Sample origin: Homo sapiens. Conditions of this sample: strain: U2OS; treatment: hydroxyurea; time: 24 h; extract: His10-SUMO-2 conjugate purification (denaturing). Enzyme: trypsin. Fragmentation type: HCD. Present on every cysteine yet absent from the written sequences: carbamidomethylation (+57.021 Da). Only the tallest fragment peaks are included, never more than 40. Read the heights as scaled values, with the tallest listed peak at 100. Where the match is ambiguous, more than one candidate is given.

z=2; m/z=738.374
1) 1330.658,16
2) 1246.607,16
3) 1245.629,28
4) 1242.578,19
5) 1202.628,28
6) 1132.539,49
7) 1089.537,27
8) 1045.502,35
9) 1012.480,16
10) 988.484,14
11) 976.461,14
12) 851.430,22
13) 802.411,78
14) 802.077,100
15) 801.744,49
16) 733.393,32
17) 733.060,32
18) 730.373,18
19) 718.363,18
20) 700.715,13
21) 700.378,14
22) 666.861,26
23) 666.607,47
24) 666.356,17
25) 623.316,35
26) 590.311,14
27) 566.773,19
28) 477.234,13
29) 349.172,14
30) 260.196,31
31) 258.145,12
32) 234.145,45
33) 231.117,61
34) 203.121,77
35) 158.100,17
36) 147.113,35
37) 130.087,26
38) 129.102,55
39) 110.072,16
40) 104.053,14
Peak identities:
104.053	imm. M
110.072	imm. H
129.102	y1-H2O
130.087	y1-NH3
147.113	y1
203.121	a2
231.117	b2
234.145	y2
258.145	int. LSG
349.172	y3
477.234	y4
566.773	y10(2+)
590.311	y5
623.316	y11(2+)
851.430	y7
988.484	y8
1045.502	y9
1132.539	y10
1245.629	y11
Possible peptides:
1. MVLSGHNFLQDSK (0.90)
PTMs: none
Calculated monoisotopic mass: 1474.7238 Da
Intensity explained: 48%
Backbone bonds with an ion: 10 of 12
From protein: Nuclear factor of activated T-cells, cytoplasmic 1 (NFATC1, O95644)
Protein positions: 614-626
Observed mass: 1474.733 Da
Stretches of unproven order: M1-V2, N7-F8